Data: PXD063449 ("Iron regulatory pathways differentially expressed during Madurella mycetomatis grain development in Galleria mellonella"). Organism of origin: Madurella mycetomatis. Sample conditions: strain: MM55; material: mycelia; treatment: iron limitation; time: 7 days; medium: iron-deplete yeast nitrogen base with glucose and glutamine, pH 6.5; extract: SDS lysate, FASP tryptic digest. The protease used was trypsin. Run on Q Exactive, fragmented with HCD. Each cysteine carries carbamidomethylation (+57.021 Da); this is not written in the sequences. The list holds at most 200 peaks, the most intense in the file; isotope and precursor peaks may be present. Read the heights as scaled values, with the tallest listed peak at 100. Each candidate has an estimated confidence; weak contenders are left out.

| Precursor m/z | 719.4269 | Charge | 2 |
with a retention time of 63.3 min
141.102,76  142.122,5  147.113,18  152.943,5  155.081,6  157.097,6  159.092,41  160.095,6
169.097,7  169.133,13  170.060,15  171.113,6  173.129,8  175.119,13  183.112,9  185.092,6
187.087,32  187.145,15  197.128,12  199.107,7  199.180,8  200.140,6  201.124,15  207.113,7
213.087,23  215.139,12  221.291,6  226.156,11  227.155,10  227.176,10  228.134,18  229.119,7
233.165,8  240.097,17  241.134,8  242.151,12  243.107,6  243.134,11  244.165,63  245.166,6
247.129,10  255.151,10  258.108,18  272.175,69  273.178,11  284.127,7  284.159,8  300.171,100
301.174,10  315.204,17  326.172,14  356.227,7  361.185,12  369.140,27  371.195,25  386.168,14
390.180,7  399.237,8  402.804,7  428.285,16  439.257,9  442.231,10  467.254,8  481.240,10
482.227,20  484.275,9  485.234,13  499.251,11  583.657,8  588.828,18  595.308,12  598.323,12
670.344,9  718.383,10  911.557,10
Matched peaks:
300.17  b2
272.18  a2
244.17  y2
159.09  Imm-W
371.20  internal-QEI
147.11  y1
315.20  y3
428.29  y4
386.17  internal-QQE
485.23  internal-VQQE
499.25  internal-QQEI
273.18  a2 isotope
226.16  y2-H2O
911.56  y8
301.17  b2 isotope
484.28  internal-QEII
399.24  b3
160.10  Imm-W isotope
245.17  y2 isotope
Sequence: LWVQQEIILAPK
Assignment confidence: 99%
Modifications: none
Formula: C69H112N16O17
Intensity explained: 41%
Backbone bonds with an ion: 7 of 11
Protein: Heterokaryon incompatibility protein 6, OR allele (MMYC01_202269, A0A175VRN8)
Species: Madurella mycetomatis
Neutral mass: 1436.839 Da